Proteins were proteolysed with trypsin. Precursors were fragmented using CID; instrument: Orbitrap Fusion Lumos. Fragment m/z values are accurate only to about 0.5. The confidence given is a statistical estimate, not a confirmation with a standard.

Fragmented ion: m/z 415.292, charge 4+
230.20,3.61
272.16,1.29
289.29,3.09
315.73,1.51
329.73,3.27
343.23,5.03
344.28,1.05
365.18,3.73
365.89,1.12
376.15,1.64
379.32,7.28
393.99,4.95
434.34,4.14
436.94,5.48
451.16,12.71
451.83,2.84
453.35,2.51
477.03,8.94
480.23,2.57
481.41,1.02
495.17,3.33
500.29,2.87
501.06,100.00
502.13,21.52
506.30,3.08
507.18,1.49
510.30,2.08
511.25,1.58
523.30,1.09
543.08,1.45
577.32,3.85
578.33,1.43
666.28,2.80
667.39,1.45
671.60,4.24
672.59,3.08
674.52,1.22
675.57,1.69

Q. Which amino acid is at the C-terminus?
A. Lysine, i.e. K.

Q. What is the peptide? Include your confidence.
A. (tmt)-AK(tmt)VPAK(tmt)K(tmt), 0.90

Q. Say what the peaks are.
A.
m/z 451.16: y4^2+
m/z 501.06: y5^2+

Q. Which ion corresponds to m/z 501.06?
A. m/z 501.06 is due to y5^2+, that is, the last 5 residues (VPAKK), charge 2+.

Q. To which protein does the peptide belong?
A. Large ribosomal subunit protein eL14 (Rpl14, Q63507), residues 158 to 164; the same sequence is also encoded elsewhere (other genes: 3).

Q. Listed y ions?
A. y4 and y5.